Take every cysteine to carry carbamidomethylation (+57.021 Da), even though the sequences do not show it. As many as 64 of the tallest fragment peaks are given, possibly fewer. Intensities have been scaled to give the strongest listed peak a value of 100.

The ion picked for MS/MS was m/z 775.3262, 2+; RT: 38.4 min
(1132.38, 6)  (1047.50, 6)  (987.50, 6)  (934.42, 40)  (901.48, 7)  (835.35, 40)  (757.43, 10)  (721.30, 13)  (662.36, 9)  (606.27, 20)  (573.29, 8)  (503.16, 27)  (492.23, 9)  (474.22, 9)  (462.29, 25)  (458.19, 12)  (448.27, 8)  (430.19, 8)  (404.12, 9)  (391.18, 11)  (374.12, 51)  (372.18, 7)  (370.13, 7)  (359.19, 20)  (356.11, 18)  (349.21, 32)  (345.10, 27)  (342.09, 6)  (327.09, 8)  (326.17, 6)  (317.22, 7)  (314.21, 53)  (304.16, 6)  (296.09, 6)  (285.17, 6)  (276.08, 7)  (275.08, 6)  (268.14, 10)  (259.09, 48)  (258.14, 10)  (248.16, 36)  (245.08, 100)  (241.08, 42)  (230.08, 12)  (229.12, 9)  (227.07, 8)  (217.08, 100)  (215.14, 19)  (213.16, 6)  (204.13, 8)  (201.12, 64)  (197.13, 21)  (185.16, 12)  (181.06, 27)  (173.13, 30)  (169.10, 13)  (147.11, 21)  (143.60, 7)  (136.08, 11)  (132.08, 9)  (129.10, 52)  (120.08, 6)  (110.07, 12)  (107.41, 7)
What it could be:
* DEEEIVNDNDETK (prob. 99%)
Monoisotopic mass: 1548.6427 Da
Precursor error: -3.2 ppm
Share of listed intensity explained: 58%
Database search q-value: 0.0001
Species: Saccharomyces cerevisiae
Neutral mass: 1548.638 Da
Order not shown by the fragments: D1-E2, D10-E11
Fragment matches: 147.11 -> y1 | 248.16 -> y2 | 492.23 -> y4 | 606.27 -> y5 | 721.30 -> y6 | 835.35 -> y7 | 934.42 -> y8 | 1047.50 -> y9 | 245.08 -> b2 | 374.12 -> b3 | 503.16 -> b4 | 129.10 -> y1-18 | 359.19 -> y3-18 | 474.22 -> y4-18 | 227.07 -> b2-18 | 356.11 -> b3-18 | 217.08 -> a2 | 185.16 -> int IV-28 | 213.16 -> int IV | 230.08 -> int ND | 241.08 -> int EE-18 | 259.09 -> int EE | 345.10 -> int DND | 372.18 -> int EEI

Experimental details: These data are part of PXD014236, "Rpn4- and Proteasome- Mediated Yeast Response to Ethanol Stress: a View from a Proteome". Biological source: Saccharomyces cerevisiae. Baker's yeast strains (wild type, RPN4 deletion, and reduced-proteasome PRE1 promoter mutant) were exposed briefly to ethanol. The proteomes were compared to see how the ubiquitin-proteasome system and Rpn4 shape the ethanol stress response. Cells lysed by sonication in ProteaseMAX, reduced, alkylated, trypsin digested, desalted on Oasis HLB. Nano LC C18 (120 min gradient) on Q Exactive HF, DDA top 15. The sample: medium: YPD. Protease used: trypsin. Data were collected on Q Exactive HF.